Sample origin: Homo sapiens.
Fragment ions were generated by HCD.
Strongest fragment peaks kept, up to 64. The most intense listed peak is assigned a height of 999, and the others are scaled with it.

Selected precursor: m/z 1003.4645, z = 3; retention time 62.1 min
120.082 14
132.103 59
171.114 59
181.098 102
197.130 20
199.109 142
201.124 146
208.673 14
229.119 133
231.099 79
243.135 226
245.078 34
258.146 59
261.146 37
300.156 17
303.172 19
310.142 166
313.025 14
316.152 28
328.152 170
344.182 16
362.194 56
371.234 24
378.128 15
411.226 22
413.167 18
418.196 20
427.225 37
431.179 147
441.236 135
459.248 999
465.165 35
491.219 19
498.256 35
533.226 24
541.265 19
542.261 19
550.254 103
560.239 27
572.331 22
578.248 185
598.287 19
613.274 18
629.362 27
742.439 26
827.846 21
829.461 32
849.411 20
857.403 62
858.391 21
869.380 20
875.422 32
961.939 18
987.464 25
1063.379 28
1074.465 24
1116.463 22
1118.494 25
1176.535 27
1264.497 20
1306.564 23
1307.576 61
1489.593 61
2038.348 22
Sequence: DLSDFPSLENGMGTNDEDELSLGLPTEL [confident, 99%]
Mods: none
Bond coverage: 12 of 27
From protein: Reticulophagy regulator 1 (RETREG1, Q9H6L5)
Taxon: Homo sapiens
Order not fixed by the main ion series: D1-L2, P6-L8, E9-M12, G13-S21, L22-G23
Marked peaks: 459.248 [y_4] | 243.135 [y_2-H2O] | 578.248 [b_5] | 328.152 [int(PTE)] | 310.142 [int(PTE-H2O)] | 431.179 [b_4] | 201.124 [a_2] | 199.109 [int(PT)] | 441.236 [y_4-H2O] | 229.119 [b_2] | 550.254 [a_5] | 181.098 [int(PT-H2O)] | 231.099 [int(TE)] | 857.403 [b_8-H2O] | 132.103 [y_1] | 171.114 [int(LG)] | 258.146 [int(SLG)] | 362.194 [y_3] | 261.146 [y_2] | 245.078 [int(DE)] | 875.422 [b_8] | 316.152 [b_3] | 560.239 [b_5-H2O] | 742.439 [y_7] | 371.234 [int(LSLG)] | 1306.564 [b_12] | 572.331 [y_5] | 541.265 [int(PSLEN)] | 598.287 [int(PSLENG)] | 413.167 [b_4-H2O] | 344.182 [y_3-H2O] | 120.082 [F immonium]